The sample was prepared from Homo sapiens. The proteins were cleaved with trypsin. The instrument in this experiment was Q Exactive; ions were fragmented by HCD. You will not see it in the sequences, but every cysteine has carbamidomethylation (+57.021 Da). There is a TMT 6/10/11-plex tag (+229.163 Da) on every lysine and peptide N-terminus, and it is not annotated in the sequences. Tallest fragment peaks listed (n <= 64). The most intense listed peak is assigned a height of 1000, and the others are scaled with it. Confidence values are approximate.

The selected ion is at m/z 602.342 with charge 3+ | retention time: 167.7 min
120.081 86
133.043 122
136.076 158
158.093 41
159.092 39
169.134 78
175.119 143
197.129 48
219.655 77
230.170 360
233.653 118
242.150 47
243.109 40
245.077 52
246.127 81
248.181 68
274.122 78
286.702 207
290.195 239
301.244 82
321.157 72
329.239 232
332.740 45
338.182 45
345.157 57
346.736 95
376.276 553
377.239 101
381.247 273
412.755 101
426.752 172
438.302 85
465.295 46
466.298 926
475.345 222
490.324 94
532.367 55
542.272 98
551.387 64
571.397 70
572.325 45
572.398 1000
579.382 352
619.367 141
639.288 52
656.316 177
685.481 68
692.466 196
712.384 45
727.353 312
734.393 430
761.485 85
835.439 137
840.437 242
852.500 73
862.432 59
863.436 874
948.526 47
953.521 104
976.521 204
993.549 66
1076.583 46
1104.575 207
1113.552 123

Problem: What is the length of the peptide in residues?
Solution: Number of residues: 13.

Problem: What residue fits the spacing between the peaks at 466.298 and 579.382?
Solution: The step is 113.084; leucine or isoleucine (L/I) has residue mass 113.084 and matches it.

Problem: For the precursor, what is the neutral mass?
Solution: Neutral mass: 1804.004 Da; formula: (m/z − 1.00728) × 3.

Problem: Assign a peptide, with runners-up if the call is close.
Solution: VHLLCLLANGFYR
Est. probability: 0.99

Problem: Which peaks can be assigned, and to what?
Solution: 175.12: y1, 338.18: y2, 542.27: y4, 656.32: y5, 727.35: y6, 840.44: y7, 953.52: y8, 1113.55: y9, 329.24: b1, 466.30: b2, 233.65: b2^2, 579.38: b3, 290.20: b3^2, 692.47: b4, 346.74: b4^2, 852.50: b5, 426.75: b5^2, 158.09: y1-17, 321.16: y2-17, 639.29: y5-17, 301.24: a1, 438.30: a2, 551.39: a3, 243.11: int(ANG), 246.13: int(LC-28), 274.12: int(LC), 120.08: imm F, 133.04: imm C(cam), 136.08: imm Y, 230.17: cleaved tag

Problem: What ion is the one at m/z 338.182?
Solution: The ion at m/z 338.182 is y2, corresponding to the last 2 residues (YR), charge 1+.

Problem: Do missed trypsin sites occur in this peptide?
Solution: None were missed.